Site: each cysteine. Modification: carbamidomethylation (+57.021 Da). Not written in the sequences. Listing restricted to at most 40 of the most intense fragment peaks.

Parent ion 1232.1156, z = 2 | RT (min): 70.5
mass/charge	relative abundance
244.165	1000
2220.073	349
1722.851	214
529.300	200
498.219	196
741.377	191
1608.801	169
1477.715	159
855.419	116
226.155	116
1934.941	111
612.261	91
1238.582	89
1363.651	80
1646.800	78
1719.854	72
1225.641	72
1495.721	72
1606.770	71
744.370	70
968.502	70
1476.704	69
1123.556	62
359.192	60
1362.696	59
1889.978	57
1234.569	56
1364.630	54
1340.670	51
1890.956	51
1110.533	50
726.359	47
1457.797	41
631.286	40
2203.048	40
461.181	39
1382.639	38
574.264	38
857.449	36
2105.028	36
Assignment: AGATCIGIIEHDGSIINPDGIDPK
Reliability: almost certain
Modified residues: only the fixed ones; Chemical formula: C105H171N29O37S; Calculated mass: 2462.2111 Da; Protein match: glutamate dehydrogenase [NAD(P)(+)] (100123602, A0A7M7GH58); Protein positions: 313-336; Organism: Nasonia vitripennis; Precursor neutral mass: 2462.217 Da
Ion assignments:
m/z 244.165: y2
m/z 2220.073: b22
m/z 1722.851: b17
m/z 529.300: y5
m/z 498.219: int(PDGID)
m/z 741.377: y7
m/z 1608.801: b16
m/z 1477.715: y14
m/z 855.419: y8
m/z 226.155: y2-H2O
m/z 1934.941: b19
m/z 1238.582: b12
m/z 1719.854: y16
m/z 1225.641: y12
m/z 1495.721: b15
m/z 1606.770: y15
m/z 744.370: b8
m/z 968.502: y9
m/z 1123.556: b11
m/z 359.192: y3
m/z 1364.630: b14-H2O
m/z 1340.670: y13
m/z 1110.533: b22²⁺
m/z 726.359: b8-H2O
m/z 631.286: b7
m/z 2203.048: b22-NH3
m/z 461.181: b5
m/z 1382.639: b14
m/z 574.264: b6
m/z 857.449: b9
m/z 2105.028: b21

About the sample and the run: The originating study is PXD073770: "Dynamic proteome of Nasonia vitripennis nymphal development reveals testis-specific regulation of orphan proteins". Taxonomy: Nasonia vitripennis. Protease: trypsin. Spectra from Q Exactive HF.